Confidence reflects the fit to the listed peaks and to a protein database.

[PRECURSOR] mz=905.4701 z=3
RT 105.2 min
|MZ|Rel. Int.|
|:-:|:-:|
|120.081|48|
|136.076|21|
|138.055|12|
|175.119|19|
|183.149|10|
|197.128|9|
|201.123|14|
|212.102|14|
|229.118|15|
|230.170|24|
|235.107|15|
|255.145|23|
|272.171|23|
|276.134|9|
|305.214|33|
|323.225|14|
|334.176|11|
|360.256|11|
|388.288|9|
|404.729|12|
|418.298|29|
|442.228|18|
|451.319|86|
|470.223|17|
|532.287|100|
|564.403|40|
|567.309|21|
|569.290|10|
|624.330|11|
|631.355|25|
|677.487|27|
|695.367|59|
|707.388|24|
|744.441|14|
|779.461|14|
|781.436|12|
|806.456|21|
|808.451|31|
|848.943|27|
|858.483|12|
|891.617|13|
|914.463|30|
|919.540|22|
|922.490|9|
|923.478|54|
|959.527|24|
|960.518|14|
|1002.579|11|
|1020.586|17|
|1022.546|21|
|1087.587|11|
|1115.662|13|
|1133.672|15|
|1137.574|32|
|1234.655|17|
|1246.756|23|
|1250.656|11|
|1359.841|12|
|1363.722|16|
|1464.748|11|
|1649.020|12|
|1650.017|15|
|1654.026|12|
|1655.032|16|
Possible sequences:
1. (tmtpro)-FDGALN(deam)VDLTEFQTNLVPYPR	99%
PTMs: a TMTpro tag on the N-terminus and deamidation on N6
Mass error: -1.4 ppm
Intensity explained: 49%
Precursor neutral mass: 2713.388 Da
Residues whose order the peaks leave open: F1-D2, T10-E11, P18-Y19
Peak identities:
ion	m/z
imm(F)	120.081
imm(Y)	136.076
y1	175.119
internal VP	197.128
internal LN(deam)-CO	201.123
internal LN(deam)	229.118
y2-NH3	255.145
y2	272.171
internal FQ	276.134
intact tag	305.214
y4	532.287
b2	567.309
b3	624.330
y5	631.355
b4	695.367
y6	744.441
b5	808.451
y7	858.483
b6	923.478
y8	959.527
b7	1022.546
y9	1087.587
b8	1137.574
y10	1234.655
b9	1250.656
y12	1464.748

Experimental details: Sampled organism(s): Homo sapiens. Digested with trypsin. Fragmentation was carried out by HCD, with Orbitrap Exploris 480 as the instrument.